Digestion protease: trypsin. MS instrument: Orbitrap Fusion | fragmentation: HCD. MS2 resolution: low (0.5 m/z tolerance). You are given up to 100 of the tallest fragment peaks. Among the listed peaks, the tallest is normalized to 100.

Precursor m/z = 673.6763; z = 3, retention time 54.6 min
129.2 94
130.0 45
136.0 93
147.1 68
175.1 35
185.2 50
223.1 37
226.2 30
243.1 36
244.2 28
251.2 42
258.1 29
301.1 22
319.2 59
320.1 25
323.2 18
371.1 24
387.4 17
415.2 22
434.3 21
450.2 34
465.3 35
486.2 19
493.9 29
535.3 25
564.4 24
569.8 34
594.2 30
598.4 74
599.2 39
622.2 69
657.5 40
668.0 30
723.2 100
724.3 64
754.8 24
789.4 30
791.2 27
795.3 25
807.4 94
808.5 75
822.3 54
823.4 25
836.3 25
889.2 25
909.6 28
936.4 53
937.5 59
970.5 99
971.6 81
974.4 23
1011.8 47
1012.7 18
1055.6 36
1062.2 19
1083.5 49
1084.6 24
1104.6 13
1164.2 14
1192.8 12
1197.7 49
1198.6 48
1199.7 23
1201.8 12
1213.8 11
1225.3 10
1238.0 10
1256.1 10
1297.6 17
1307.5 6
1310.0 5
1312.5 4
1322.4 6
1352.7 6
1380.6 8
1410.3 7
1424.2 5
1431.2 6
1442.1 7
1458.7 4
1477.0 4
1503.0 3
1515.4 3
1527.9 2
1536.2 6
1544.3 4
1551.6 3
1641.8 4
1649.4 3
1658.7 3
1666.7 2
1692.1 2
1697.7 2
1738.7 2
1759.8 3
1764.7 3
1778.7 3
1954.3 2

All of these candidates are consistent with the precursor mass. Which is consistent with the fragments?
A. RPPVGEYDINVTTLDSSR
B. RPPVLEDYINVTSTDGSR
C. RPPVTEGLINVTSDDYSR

RPPVLEDYINVTSTDGSR, option B. Matched b and y ions per candidate: 3 for A, 15 for B and 2 for C.

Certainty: firm, 99%
Identified fragments:
mz,ion
723.2,y7
970.5,b8
129.2,a1
807.4,b7
136.0,Y immonium
622.2,y6
319.2,y3
822.3,y8
936.4,y9
1197.7,b10
1083.5,b9
175.1,y1
450.2,b4
226.2,a2
789.4,b7-H2O
535.3,y5
823.4,y8 13C
1084.6,b9 13C
301.1,y3-H2O
434.3,y4
486.2,b8^2
323.2,a3
1380.6,b12-NH3
1551.6,y14-H2O